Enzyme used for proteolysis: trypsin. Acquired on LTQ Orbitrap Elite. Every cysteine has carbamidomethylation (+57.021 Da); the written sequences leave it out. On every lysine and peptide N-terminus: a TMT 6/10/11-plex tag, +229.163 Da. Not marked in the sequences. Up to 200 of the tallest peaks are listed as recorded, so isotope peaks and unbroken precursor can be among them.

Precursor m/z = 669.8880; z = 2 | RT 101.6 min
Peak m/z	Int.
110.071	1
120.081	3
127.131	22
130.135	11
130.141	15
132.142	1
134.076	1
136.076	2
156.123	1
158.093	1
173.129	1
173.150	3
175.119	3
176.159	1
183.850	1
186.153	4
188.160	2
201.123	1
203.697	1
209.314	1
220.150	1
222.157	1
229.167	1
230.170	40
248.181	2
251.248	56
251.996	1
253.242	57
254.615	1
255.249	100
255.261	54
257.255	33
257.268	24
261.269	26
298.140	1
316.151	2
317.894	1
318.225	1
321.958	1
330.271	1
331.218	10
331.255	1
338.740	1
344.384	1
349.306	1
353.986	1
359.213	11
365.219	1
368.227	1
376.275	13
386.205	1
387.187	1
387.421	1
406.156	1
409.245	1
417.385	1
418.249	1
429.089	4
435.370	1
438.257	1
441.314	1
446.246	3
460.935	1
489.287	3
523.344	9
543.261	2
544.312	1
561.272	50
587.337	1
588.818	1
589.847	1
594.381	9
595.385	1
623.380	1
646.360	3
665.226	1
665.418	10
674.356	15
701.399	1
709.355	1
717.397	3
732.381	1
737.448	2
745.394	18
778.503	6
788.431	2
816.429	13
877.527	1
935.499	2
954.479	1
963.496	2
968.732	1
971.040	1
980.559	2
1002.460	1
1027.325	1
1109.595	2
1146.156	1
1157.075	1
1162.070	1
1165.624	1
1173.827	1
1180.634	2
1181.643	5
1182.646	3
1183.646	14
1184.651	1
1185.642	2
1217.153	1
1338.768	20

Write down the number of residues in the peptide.
It contains 8 residues.

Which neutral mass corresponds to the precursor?
Result 1337.761 Da; calc: (m/z − 1.00728) × 2.

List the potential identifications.
1. ESDIAAFK (99%)

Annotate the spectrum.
[(120.08, "F immonium"), (127.13, "reporter"), (130.14, "reporter"), (130.14, "reporter"), (230.17, "tag ion"), (298.14, "int SDI-H2O"), (316.15, "int SDI"), (331.22, "a1"), (359.21, "b1"), (376.28, "y1"), (387.19, "int SDIA"), (418.25, "a2"), (446.25, "b2"), (523.34, "y2"), (543.26, "b3-H2O"), (561.27, "b3"), (594.38, "y3"), (595.39, "y3 13C"), (646.36, "a4"), (665.42, "y4"), (674.36, "b4"), (717.40, "a5"), (745.39, "b5"), (778.50, "y5"), (788.43, "a6"), (816.43, "b6"), (935.50, "a7"), (963.50, "b7"), (980.56, "y7"), (1338.77, "parent")]

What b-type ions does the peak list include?
b1, b2, b3, b4, b5, b6 and b7.